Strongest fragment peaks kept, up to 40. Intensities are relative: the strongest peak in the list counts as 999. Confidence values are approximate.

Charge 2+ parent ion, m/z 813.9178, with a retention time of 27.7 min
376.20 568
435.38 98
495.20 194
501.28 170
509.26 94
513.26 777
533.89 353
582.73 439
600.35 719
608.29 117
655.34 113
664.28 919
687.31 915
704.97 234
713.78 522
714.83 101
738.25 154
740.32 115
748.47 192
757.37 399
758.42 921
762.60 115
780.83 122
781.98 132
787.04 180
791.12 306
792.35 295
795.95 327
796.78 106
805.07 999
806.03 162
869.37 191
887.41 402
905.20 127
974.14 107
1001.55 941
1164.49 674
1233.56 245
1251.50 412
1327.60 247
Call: ISVYYNEASSHK[+229.1629]
ID confidence: 99%
Also possible: none
PTMs: a TMT 6/10/11-plex tag on K12; Formula: C70[13C]4H112N17[15N]O23; Calculated monoisotopic mass: 1625.8252 Da; Precursor mass error: -2.6 ppm; Bonds covered: 11 of 11; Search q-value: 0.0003; From protein: Tubulin beta-3 chain (TUBB3, Q13509); Organism: Homo sapiens; Stretches of unproven order: none
Matched peaks: 376.20 [y1]; 495.20 [y2-H2O]; 501.28 [y7(2+)]; 513.26 [y2]; 582.73 [y8(2+)]; 600.35 [y3]; 608.29 [b5-H2O]; 655.34 [y9-H2O(2+)]; 664.28 [y9(2+)]; 687.31 [y4]; 704.97 [y10-H2O(2+)]; 713.78 [y10(2+)]; 740.32 [b6]; 748.47 [y11-H2O(2+)]; 757.37 [y11(2+)]; 758.42 [y5]; 805.07 [p-H2O(2+)]; 869.37 [b7]; 887.41 [y6]; 1001.55 [y7]; 1164.49 [y8]; 1233.56 [b11-H2O]; 1251.50 [b11]; 1327.60 [y9]

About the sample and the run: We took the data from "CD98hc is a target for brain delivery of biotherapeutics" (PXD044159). The sample originates from Homo sapiens. The proteins underwent trypsin digestion. The peptide ions were fragmented by CID; the mass spectrometer was Orbitrap Fusion. Expect fragment mass errors of up to 0.5 m/z.